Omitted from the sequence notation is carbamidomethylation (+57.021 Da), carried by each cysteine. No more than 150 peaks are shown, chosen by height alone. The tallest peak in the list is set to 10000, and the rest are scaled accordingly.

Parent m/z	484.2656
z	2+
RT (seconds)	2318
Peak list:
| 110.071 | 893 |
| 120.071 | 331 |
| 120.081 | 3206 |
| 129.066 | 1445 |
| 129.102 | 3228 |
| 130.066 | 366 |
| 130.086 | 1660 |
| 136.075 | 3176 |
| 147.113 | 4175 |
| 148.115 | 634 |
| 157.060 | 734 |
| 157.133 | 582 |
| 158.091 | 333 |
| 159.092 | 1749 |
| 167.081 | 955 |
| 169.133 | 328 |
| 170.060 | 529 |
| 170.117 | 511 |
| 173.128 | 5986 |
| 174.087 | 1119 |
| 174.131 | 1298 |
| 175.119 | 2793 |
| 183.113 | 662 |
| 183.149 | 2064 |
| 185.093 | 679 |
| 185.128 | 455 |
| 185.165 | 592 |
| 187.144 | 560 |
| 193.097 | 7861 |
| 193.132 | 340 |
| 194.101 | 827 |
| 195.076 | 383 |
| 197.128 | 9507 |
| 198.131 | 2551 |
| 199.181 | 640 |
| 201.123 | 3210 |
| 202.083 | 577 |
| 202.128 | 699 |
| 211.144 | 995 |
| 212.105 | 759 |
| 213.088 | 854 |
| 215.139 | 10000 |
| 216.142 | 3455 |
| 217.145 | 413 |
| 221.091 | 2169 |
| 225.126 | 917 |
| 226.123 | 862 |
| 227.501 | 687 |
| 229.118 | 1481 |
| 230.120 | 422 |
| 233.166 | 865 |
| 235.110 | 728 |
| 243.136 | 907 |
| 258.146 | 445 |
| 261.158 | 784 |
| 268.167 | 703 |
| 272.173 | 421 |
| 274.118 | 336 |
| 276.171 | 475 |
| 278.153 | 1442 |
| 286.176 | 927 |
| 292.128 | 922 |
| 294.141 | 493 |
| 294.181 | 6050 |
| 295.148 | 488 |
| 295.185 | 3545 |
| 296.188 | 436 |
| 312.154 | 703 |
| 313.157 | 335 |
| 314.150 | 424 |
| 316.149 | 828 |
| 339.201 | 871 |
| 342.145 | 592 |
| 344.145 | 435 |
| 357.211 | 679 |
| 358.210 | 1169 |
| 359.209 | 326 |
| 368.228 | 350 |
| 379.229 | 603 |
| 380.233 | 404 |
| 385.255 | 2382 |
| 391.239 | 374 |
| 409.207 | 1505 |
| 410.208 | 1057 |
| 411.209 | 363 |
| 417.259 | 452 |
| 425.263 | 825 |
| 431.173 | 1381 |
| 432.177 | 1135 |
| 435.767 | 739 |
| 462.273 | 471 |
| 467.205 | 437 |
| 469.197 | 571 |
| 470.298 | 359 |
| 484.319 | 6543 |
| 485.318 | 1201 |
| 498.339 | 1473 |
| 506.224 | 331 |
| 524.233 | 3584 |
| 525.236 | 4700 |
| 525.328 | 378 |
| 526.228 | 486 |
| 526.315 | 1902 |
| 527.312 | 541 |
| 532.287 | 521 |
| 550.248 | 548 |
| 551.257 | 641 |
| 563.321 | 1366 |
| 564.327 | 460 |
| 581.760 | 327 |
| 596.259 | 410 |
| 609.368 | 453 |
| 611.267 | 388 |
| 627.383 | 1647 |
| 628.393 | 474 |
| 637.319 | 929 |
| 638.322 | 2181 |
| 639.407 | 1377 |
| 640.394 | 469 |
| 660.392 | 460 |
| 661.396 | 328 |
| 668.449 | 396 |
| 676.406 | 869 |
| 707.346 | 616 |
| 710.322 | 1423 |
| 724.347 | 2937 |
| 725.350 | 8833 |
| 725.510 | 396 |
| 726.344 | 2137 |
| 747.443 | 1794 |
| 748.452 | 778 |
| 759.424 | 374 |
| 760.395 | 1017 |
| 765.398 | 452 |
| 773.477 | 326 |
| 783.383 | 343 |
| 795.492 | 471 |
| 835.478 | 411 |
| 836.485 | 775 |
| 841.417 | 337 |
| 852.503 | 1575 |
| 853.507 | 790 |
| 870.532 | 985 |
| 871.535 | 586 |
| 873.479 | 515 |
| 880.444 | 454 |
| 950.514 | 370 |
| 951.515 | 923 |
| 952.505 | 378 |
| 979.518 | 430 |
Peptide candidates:
1) GYALTAIMK, fairly confident, 95%
2) GYALTALMK, doubtful, 5%
Calculated mass: 966.5208 Da; Bonds covered: 7 of 8
Assigned peaks for the leading candidate:
ion	m/z
y1-H2O	129.102
y1-NH3	130.086
imm. Y	136.075
y1	147.113
y1 iso1	148.115
a2	193.097
a2 iso1	194.101
b2	221.091
b3-H2O	274.118
y2	278.153
b3	292.128
y3	391.239
y4	462.273
y5	563.321
y5 iso1	564.327
y6	676.406
y7	747.443
y7 iso1	748.452
Likely co-fragmented peptide: EISLDDFK (2+), giving b2 243.136, y2 294.181, y3 409.207, y4 524.233, y5 637.319, y6 724.347

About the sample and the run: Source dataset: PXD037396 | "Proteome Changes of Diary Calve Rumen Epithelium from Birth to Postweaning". Sample: Bos taurus. Sample conditions: strain: Holstein; material: rumen epithelium. The proteins were cleaved with trypsin. Setup: Q Exactive HF, HCD.